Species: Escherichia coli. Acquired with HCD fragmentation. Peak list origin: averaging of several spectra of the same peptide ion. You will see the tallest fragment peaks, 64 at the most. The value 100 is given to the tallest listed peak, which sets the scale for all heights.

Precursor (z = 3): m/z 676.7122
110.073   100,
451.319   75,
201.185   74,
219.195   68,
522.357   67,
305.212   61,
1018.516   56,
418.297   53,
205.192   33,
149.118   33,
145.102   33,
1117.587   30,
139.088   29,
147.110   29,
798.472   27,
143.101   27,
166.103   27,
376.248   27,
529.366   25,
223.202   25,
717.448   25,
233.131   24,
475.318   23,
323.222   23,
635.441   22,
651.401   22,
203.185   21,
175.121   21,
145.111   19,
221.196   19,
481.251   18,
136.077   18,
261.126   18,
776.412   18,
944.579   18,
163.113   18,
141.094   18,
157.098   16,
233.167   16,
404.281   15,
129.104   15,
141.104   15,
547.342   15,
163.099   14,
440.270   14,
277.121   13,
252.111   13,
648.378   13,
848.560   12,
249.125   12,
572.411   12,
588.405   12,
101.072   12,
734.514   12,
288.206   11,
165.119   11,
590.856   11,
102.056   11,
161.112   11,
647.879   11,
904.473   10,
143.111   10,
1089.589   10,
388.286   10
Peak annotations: 451.32: y1 +K(itraq8), 522.36: y2 +A, 651.40: y3 +E, 798.47: y4 +F, 418.30: b1 +(itraq8)-I, 547.34: b2 +E, 776.41: b4 +ND, 904.47: b5 +Q, 1018.52: b7 +GG, 1117.59: b8 +V, 1089.59: a8, 101.07: Imm-Q, 102.06: Imm-E, 305.21: cleaved tag
Peptide call: (itraq8)-IENDQGGVIFEAK(itraq8), 99%
PTMs: an iTRAQ 8-plex tag on the N-terminus and an iTRAQ 8-plex tag on K13; Formula: C76[13C]14H146N22[15N]2O28; Matched intensity: 30%; Order not fixed by the main ion series: N3-D4